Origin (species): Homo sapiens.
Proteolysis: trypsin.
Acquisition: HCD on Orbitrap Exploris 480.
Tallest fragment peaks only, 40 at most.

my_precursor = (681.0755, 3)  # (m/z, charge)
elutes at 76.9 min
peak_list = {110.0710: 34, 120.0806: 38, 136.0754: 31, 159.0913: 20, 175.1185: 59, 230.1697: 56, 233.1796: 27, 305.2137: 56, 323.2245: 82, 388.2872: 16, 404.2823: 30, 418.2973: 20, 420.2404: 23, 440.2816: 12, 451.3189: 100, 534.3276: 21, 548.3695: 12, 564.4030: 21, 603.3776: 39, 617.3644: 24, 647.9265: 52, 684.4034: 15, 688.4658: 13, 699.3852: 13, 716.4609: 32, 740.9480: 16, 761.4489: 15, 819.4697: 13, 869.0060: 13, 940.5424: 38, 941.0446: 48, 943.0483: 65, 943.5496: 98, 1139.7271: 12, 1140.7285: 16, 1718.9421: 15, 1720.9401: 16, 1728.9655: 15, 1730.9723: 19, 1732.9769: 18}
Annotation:
  175.12 y1 +R
  761.45 y7
  819.47 y12^2+
  404.28 b1 +[TMTpro]-V
  684.40 b7^2+
  740.95 b8^2+ +I
  869.01 b11-NH3^2+
  305.21 cleaved tag
Ranking:
1. [TMTpro]-VVSK[TMTpro]EESIVSSLR, probable
PTMs: a TMTpro tag on the N-terminus and a TMTpro tag on K4; Chemical formula: C77[13C]14H159N19[15N]4O28; Share of listed intensity explained: 17%; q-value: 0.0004; Protein match: ADP-ribosylation factor GTPase-activating protein 3 (ARFGAP3, Q9NP61); Protein positions: 264-276; Species: Homo sapiens; Observed mass: 2040.205 Da; Order not shown by the fragments: V2-E6, V9-L12